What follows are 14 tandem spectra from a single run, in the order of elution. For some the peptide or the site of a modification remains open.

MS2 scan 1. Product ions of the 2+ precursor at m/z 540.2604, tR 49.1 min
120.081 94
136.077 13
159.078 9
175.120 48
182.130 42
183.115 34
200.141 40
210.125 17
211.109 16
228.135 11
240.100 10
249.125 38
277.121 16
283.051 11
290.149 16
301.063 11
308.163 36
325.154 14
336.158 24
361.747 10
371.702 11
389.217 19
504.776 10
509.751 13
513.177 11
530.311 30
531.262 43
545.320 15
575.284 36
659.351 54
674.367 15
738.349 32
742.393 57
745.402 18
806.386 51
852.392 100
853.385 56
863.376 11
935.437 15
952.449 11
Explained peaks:
175.120: y1 +R
290.149: y2 +D
389.217: y3 +V
575.284: y4 +E(+57.02)
738.349: y5 +Y
852.392: y6 +N
228.135: b2 +QV
210.125: b2-H2O
211.109: b2-NH3
325.154: b3-NH3
200.141: a2
531.262: precursor-H2O(2+)
136.077: Y immonium
Likeliest peptide: QVNYE(+57.02)VDR
Estimated probability: 90%

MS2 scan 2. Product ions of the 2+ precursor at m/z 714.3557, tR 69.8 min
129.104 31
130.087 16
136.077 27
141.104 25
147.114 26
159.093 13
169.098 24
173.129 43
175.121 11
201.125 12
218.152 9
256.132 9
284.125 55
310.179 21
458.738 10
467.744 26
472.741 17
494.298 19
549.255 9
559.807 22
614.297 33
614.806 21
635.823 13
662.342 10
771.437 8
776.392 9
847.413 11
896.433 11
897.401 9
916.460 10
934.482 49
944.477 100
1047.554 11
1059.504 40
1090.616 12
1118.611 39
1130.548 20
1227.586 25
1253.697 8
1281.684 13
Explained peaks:
147.114: y1 +K
218.152: y2 +A
549.255: y5 +DSE
662.342: y6 +L
776.392: y7 +N
847.413: y8 +A
944.477: y9 +P
472.741: y9(2+)
1059.504: y10 +D
1130.548: y11 +A
1227.586: y12 +P
614.297: y12(2+)
201.125: b2 +SI
129.104: y1-H2O
130.087: y1-NH3
173.129: a2
141.104: int. PA-CO
169.098: int. PA
284.125: int. PAD
Likeliest peptide: SIPADPANLDSEAK
Estimated probability: 99%

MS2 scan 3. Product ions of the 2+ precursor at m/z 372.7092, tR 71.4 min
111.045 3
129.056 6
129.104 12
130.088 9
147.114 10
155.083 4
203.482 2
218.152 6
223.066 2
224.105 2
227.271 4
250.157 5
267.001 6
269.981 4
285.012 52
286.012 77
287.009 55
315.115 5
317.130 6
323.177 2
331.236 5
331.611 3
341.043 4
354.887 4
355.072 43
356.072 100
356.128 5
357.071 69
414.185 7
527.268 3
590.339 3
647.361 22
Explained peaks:
147.114: y1 +K
218.152: y2 +A
331.236: y3 +L
590.339: y5 +C(+57.02)V
647.361: y6 +G
155.083: b2 +PG
315.115: b3 +C(+57.02)
414.185: b4 +V
527.268: b5 +L
129.104: y1-H2O
130.088: y1-NH3
Likeliest peptide: PGC(+57.02)VLAK
Estimated probability: 90%

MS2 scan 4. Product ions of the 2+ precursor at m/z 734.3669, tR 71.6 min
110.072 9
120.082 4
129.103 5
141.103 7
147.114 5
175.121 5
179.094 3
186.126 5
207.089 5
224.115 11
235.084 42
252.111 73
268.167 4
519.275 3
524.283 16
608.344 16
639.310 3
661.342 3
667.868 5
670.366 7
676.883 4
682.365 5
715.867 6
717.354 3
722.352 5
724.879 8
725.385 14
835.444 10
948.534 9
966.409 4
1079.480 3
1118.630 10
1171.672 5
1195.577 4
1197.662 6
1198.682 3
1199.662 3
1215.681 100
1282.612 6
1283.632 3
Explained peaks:
147.114: y1 +K
1195.577: y10
1282.612: y11 +S
966.409: b8
129.103: y1-H2O
120.082: F immonium
Likeliest peptide: K(+57.02)SFNDDAMLIEK
Estimated probability: 30%
Not ruled out: (+57.02)-KSFNDDAMLIEK, probability 10%
Localization is not certain.

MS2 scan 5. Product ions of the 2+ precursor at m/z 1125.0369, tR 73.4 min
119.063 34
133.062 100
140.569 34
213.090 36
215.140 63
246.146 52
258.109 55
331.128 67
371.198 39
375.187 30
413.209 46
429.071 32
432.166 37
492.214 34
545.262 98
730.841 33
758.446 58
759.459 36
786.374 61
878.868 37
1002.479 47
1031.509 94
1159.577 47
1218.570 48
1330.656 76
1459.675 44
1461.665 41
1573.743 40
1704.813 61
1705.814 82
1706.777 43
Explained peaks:
133.062: y1 +N
246.146: y2 +L
375.187: y3 +E
1031.509: y10
1704.813: y16
215.140: b2 +IT
545.262: b5 +SEN
1218.570: b11
1002.479: b19(2+)
413.209: b4-H2O
213.090: int. PD
258.109: int. QE
331.128: int. SEN
1705.814: y16 M+1
Likeliest peptide: ITSENPDEGFKPSSGTVQELN
Estimated probability: 90%

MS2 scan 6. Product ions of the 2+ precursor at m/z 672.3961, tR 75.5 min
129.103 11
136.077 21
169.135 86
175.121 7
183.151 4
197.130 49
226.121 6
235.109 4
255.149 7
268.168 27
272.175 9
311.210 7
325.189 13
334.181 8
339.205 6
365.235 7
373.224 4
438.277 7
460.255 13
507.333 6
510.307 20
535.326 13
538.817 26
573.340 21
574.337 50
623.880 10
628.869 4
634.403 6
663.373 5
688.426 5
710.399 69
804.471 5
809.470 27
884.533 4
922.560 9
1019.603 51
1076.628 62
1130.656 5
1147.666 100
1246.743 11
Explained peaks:
175.121: y1 +R
272.175: y2 +P
373.224: y3 +T
460.255: y4 +S
573.340: y5 +L
710.399: y6 +H
809.470: y7 +V
922.560: y8 +L
1019.603: y9 +P
510.307: y9(2+)
1076.628: y10 +G
538.817: y10(2+)
1147.666: y11 +A
574.337: y11(2+)
1246.743: y12 +V
197.130: b2 +PV
268.168: b3 +A
325.189: b4 +G
535.326: b6 +PL
634.403: b7 +V
884.533: b9 +HL
255.149: y2-NH3
169.135: a2
507.333: a6
226.121: int. AGP
339.205: int. AGPL
Likeliest peptide: PVAGPLVHLSTPR
Estimated probability: 99%

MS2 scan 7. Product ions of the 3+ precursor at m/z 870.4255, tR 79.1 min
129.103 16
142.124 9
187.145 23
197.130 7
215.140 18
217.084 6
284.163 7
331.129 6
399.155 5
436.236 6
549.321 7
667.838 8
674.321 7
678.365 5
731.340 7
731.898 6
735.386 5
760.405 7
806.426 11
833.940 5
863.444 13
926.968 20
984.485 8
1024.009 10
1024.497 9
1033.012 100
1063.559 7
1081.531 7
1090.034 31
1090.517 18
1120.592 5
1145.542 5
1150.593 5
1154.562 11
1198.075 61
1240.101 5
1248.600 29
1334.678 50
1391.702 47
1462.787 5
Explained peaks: none made
Likeliest peptide: unknown

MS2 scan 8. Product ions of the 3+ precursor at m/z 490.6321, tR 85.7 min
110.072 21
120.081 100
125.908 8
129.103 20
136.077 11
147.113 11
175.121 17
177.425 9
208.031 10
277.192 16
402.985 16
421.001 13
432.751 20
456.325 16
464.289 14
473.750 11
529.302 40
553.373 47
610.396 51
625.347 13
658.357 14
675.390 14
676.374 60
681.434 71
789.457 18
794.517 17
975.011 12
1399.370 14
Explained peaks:
147.113: y1 +K
456.325: y4 +PLV
553.373: y5 +P
277.192: y5(2+)
610.396: y6 +G
681.434: y7 +A
794.517: y8 +L
529.302: b5
676.374: b6 +F
789.457: b7 +L
129.103: y1-H2O
658.357: b6-H2O
120.081: F immonium
Likeliest peptide: KQ(+0.98)GTIFLAGPPLVK
Estimated probability: 95%

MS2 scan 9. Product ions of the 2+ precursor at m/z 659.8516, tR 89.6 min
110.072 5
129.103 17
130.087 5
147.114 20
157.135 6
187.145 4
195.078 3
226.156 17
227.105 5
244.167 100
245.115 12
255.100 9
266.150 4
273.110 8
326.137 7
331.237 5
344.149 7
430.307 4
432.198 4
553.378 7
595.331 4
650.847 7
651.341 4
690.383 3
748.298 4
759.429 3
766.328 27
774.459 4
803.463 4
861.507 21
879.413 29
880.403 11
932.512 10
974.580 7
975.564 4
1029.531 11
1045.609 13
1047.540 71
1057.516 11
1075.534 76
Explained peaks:
147.114: y1 +K
244.167: y2 +P
553.378: y5 +IPV
690.383: y6 +D(+21.98)
803.463: y7 +I
932.512: y8 +E
595.331: y11(2+) +GSI
766.328: b7
879.413: b8 +I
1075.534: b10 +PV
129.103: y1-H2O
130.087: y1-NH3
226.156: y2-H2O
1057.516: b10-H2O
1047.540: a10
650.847: precursor-H2O(2+)
651.341: precursor-NH3(2+)
Likeliest peptide: EGSIEIDIPVPK with a sodium ion in place of a proton (+21.982 Da) (unlocalised)
Estimated probability: 90%

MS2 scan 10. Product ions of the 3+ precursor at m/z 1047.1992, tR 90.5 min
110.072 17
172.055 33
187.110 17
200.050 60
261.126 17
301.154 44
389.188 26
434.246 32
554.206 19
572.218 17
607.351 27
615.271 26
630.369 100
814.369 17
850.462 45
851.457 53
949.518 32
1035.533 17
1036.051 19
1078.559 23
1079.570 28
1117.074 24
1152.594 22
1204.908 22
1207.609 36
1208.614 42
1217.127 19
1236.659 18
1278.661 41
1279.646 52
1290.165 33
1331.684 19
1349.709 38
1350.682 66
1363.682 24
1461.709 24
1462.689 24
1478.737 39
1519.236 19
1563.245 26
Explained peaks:
607.351: y5
1236.659: y11
949.518: y17(2+)
1035.533: y19(2+) +GD
1117.074: y20(2+) +Y
1152.594: y21(2+) +A
1290.165: y23(2+) +FQ
1363.682: y24(2+) +M(+15.99)
301.154: b3 +TAQ
1331.684: y24-CH4SO(2+)
1207.609: b22-H2O(2+)
389.188: int. QIM(+15.99)
110.072: H immonium
Likeliest peptide: TAQIM(+15.99)FQAYGDKQ(+0.98)GPLHGMLINTPYVTK
Estimated probability: 75%

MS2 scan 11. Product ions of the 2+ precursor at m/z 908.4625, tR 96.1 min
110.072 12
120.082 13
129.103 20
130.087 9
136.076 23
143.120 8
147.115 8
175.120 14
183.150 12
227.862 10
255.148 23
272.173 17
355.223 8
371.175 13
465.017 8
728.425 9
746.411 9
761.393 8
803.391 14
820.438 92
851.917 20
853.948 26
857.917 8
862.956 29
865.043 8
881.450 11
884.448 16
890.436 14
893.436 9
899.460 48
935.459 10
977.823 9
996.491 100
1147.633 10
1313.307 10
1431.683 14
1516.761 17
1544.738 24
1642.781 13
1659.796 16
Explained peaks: none made
Likeliest peptide: no peptide assigned

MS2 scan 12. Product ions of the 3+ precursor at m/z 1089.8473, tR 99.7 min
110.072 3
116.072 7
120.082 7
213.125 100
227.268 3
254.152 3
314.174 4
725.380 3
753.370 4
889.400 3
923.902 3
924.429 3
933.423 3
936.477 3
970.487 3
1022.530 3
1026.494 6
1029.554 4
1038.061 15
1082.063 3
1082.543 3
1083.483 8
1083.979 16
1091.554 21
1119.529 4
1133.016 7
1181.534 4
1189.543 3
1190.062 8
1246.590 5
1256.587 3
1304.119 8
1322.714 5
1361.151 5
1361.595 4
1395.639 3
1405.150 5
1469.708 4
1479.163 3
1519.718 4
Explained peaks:
116.072: y1 +P
213.125: y2 +P
314.174: y3 +T
889.400: b16(2+)
1083.483: b20(2+)
1133.016: b21(2+) +V
1395.639: b26-NH3(2+)
110.072: H immonium
120.082: F immonium
1083.979: b20(2+) M+1
Likeliest peptide: MSFSSNLNHYGMTHVASVSDVLLDNSFTPP
Estimated probability: 60%

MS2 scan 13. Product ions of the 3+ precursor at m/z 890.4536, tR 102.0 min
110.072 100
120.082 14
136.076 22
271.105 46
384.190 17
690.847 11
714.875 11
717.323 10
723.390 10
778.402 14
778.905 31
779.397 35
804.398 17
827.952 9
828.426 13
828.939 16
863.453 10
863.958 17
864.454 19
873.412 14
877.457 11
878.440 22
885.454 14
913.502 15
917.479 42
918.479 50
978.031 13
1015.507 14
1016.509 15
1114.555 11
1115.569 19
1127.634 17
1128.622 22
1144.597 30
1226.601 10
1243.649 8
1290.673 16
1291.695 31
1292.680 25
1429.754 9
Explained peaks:
271.105: y2 +HD
384.190: y3 +L
717.323: y6 +FAD
1114.555: y10
828.426: y14(2+)
804.398: b6
917.479: b7 +I
1290.673: b10 +PIY
778.402: b12(2+) +HQ
863.453: b14(2+) +VA
110.072: H immonium
120.082: F immonium
136.076: Y immonium
863.958: b14(2+) M+1
864.454: b14(2+) M+2
Likeliest peptide: EREEFLIPIYHQVAVQFADLHD
Estimated probability: 90%

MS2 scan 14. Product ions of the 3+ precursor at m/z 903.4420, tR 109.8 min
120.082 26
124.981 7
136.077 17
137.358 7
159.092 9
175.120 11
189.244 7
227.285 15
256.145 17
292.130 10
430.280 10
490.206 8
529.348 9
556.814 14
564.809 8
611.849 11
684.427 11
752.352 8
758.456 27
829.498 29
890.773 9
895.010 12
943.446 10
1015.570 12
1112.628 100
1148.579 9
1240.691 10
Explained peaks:
175.120: y1 +R
430.280: y4 +VVG
529.348: y5 +V
758.456: y7 +QT
829.498: y8 +A
1015.570: y9 +W
1112.628: y10 +P
556.814: y10(2+)
1240.691: y11 +Q
292.130: b3 +SGF
120.082: F immonium
136.077: Y immonium
159.092: W immonium
Likeliest peptide: SGFFDYGSFSEIMQPWAQTVVVGR
Estimated probability: 90%

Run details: Sampled organism(s): Homo sapiens. Experimental condition: material: RNA pull-down eluate; treatment: bait: biotinylated antisense HILPS RNA (control). Enzyme: trypsin. Instrument and fragmentation method: Q Exactive, HCD.